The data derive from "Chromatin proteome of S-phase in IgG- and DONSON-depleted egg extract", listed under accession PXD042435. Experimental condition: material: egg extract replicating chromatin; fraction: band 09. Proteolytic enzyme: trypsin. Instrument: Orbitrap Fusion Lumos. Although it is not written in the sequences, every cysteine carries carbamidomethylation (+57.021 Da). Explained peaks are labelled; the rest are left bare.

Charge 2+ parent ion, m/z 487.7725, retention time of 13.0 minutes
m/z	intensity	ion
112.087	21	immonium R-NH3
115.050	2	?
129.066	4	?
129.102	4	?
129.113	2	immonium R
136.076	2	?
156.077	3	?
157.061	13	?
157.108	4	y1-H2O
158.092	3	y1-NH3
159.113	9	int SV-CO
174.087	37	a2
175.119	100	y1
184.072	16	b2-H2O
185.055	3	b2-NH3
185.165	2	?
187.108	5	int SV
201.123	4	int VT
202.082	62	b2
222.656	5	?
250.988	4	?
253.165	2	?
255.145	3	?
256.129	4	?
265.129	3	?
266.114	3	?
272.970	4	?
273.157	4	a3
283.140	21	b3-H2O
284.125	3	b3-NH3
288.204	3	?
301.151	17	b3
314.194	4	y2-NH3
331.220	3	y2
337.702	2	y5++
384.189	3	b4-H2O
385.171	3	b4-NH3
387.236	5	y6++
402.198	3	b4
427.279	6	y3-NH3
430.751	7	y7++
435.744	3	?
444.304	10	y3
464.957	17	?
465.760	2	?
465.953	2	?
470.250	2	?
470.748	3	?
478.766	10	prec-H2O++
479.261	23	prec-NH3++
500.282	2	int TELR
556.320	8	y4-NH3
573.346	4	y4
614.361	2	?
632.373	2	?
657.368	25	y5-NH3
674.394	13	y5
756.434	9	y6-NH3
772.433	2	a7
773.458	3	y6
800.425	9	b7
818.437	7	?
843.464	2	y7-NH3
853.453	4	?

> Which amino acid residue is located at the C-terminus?
R, arginine.

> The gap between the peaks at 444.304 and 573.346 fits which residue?
The observed gap, 129.042, agrees with the residue mass of glutamate (E), 129.043.

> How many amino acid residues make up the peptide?
8 amino acid residues.

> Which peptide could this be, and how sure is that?
NSVTELRR (firm)

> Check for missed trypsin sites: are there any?
1, located after R7.

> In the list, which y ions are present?
y1, y2, y3, y4, y5, y6 and y7.

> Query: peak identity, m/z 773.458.
Ion y6 is the peak at m/z 773.458: the last 6 residues (VTELRR), charge 1+.

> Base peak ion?
At m/z 175.119: y1, corresponding to the last residue (R), charge 1+.